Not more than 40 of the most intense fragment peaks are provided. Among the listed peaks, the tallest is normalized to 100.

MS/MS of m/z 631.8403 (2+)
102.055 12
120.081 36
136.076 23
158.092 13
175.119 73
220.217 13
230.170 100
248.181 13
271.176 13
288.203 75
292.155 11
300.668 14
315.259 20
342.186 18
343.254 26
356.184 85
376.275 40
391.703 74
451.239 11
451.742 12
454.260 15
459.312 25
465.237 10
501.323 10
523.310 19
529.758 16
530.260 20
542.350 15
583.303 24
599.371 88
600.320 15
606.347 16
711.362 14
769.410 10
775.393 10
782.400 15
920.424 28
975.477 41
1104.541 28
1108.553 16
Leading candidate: (+229.16)-ISAC(+57.02)NAELR [secure]
PTMs: a TMT 6/10/11-plex tag on the N-terminus and carbamidomethylation on C4
Intensity explained: 38%
Residues the ladder does not order: S2-A3, C4-N5, A6-E7
Annotated peaks: 102.06: imm(E); 158.09: y1-17; 175.12: y1; 230.17: cleaved tag; 271.18: y2-17; 288.20: y2; 315.26: a1; 343.25: b1; 501.32: b3; 775.39: b5; 920.42: y8; 975.48: b7

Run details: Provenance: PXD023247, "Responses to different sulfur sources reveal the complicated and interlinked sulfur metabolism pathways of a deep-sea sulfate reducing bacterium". In terms of species, the sample is from Oceanidesulfovibrio marinus. Conditions of this sample: run type: fraction series; strain: CS1; material: cells. Peptides were generated by digestion with trypsin. Fragment spectra were generated by HCD and measured on Q Exactive Plus.